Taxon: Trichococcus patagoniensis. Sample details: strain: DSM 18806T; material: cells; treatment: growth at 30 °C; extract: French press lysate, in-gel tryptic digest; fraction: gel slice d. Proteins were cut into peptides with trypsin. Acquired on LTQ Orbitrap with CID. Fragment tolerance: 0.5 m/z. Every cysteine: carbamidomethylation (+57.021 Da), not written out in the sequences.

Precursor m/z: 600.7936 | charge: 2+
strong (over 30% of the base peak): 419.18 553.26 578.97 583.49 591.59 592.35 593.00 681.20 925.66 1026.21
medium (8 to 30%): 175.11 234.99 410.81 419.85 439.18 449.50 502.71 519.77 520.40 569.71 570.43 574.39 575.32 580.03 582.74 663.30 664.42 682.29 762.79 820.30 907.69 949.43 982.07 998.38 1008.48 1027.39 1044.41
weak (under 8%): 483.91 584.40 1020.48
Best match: YAERQGGYTR 99%
Molecular formula: C51H77N17O17
Monoisotopic mass: 1199.5683 Da
Precursor mass error: +3.6 ppm
Explained intensity: 44%
Bond coverage: 7 of 9
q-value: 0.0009
From protein: Large ribosomal subunit protein bL17 (rplQ, A0A2T5IP66)
Location: 97-106
Taxon: Trichococcus patagoniensis
Order not shown by the fragments: Y1-A2
Peak labels:
- y1+, 175.11
- b2+, 234.99
- y7++, 419.18
- y3+, 439.18
- y8++, 483.91
- b4+, 520.40
- y5+, 553.26
- precursor-H2O++, 591.59
- y6-H2O+, 663.30
- y6+, 681.20
- y6+ iso1, 682.29
- y7-NH3+, 820.30
- b8+, 925.66
- y8-NH3+, 949.43
- b9-H2O+, 1008.48
- y9-NH3+, 1020.48